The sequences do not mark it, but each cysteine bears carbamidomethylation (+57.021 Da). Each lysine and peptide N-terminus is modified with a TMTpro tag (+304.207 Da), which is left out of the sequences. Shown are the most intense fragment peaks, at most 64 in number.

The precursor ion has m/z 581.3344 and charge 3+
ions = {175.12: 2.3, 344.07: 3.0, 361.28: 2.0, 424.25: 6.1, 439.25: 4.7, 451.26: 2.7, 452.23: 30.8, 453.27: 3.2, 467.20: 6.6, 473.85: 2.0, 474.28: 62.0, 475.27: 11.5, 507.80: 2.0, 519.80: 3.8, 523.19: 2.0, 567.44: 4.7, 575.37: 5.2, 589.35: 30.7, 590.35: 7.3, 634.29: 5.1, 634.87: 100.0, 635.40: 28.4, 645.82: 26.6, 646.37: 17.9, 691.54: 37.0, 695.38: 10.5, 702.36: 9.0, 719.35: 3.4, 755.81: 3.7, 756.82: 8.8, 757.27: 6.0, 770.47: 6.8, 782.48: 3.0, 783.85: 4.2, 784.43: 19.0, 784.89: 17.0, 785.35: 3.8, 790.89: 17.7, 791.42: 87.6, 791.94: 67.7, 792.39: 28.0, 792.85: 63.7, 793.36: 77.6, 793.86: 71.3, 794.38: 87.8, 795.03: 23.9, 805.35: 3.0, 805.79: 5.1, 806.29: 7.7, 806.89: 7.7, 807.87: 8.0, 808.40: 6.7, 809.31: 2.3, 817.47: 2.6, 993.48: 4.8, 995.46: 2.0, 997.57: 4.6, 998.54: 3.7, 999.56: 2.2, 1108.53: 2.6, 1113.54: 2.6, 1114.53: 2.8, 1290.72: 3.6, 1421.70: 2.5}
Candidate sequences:
#1 FPGKDDLWR: confident, 99%
Modified residues: only the fixed ones; Formula: C69[13C]14H126N16[15N]4O20; Mass error: +0.3 ppm; Intensity explained: 31%; Protein match: Lipoprotein (KY5_4663c, A0A291QDA6); Position in protein: 209-217; Species: Streptomyces formicae; Residues whose order the peaks leave open: P2-K4
Fragment assignments: {"175.12": "y1", "361.28": "y2", "424.25": "a1", "452.23": "b1", "453.27": "b1 iso1", "474.28": "y3", "475.27": "y3 iso1", "519.80": "b4++", "589.35": "y4", "590.35": "y4 iso1", "634.87": "b6++", "645.82": "y8++", "691.54": "b7++", "784.43": "b8++", "1290.72": "y8"}

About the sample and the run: The biological material was derived from Streptomyces formicae. The sample: material: whole-cell biomass; medium: SFM agar; time: 5 days growth. The proteins underwent trypsin digestion. For these measurements the instrument was Orbitrap Eclipse and fragmentation was done by CID. Low-resolution MS/MS; allow 0.5 m/z on fragment masses.